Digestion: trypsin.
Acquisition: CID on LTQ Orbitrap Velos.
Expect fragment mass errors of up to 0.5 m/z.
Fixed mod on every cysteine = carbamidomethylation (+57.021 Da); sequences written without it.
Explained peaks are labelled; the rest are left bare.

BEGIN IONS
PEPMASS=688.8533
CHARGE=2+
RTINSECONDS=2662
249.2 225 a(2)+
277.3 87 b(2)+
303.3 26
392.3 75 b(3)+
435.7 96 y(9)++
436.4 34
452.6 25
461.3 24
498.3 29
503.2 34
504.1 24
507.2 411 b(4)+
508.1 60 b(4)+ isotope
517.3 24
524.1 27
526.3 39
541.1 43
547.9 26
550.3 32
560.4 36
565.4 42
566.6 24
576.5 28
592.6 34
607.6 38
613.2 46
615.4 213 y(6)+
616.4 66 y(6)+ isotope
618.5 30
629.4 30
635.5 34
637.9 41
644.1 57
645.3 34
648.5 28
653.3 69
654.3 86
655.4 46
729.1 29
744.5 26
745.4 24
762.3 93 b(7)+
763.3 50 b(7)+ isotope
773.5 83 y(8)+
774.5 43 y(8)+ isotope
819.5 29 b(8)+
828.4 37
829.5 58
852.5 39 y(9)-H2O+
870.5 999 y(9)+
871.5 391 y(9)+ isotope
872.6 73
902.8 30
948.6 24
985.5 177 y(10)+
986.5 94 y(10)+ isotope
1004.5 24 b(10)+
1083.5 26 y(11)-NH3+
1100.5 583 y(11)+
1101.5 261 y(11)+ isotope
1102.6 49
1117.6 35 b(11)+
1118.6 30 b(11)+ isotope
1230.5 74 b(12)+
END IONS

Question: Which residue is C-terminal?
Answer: Lysine (K).

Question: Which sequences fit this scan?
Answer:
* YLDDPSAGNALIK	0.99

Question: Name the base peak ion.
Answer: The peak at m/z 870.5 comes from y(9)+, that is, the last 9 residues (PSAGNALIK), charge 1+.